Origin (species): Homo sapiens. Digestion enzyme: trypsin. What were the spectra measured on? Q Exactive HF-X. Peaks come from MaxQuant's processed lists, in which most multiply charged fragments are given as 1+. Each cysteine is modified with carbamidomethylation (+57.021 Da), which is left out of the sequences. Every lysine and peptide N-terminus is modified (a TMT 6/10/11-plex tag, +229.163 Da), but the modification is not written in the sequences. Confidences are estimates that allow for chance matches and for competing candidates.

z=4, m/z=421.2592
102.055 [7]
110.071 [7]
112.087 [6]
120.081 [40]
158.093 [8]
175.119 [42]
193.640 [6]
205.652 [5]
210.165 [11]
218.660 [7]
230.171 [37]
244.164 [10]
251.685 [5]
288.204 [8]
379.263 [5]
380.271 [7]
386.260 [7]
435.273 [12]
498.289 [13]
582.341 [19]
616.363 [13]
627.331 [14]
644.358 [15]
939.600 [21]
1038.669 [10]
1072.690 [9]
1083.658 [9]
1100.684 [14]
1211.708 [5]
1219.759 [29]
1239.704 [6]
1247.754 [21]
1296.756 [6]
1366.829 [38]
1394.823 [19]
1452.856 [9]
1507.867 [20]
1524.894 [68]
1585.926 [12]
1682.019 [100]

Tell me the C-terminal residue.
Arginine, written R.

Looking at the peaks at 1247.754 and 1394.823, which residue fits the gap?
Here the gap is 147.069, a match for phenylalanine (F) with its residue mass of 147.068.

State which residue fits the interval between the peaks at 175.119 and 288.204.
The gap comes to 113.085. The residue that fits is leucine or isoleucine (L/I), residue mass 113.084.

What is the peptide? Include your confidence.
REEVKFFLR
Estimated confidence: very high
Close rivals: none found

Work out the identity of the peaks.
y1 +R (175.119), y2 +L (288.204), y3 +F (435.273), y4 +F (582.341), y5 +K (939.600), y6 +V (1038.669), y8 +EE (1296.756), b1(2+) +R (193.640), b3 +EE (644.358), b5 +VK (1100.684), b6 +F (1247.754), b7 +F (1394.823), y1-NH3 (158.093), b2-NH3 (498.289), b3-NH3 (627.331), b5-NH3 (1083.658), a3 (616.363), a5 (1072.690), a6 (1219.759), a7 (1366.829), precursor (1682.019), imm. E (102.055), imm. R-NH3 (112.087), imm. F (120.081), cleaved tag (230.171)